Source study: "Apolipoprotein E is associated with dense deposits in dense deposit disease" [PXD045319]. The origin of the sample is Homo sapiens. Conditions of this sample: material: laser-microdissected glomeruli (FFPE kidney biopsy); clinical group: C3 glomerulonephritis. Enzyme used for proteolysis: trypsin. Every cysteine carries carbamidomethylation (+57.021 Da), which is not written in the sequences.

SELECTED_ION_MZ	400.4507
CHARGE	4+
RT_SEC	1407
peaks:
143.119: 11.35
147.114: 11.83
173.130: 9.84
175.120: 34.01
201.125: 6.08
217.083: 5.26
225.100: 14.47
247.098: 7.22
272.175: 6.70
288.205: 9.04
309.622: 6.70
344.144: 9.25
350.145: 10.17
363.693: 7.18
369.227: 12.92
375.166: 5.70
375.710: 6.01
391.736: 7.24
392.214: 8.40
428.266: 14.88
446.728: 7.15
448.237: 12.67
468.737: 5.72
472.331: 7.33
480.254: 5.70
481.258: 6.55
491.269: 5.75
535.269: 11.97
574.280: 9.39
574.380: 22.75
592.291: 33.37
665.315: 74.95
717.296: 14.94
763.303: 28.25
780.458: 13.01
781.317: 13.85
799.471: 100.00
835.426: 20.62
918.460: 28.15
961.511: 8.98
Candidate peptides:
1. RAHGQDLGTAGSCLR | 99%
Theoretical neutral mass: 1597.7743 Da | Bonds covered: 8 of 14 | Measured neutral mass: 1597.774 Da
Identified fragments: y1 = 175.120, y2 = 288.205, y3 = 448.237, y4 = 535.269, y5 = 592.291, b6 = 665.315, b8 = 835.426, b9++ = 468.737, y5-H2O = 574.280, b9-H2O = 918.460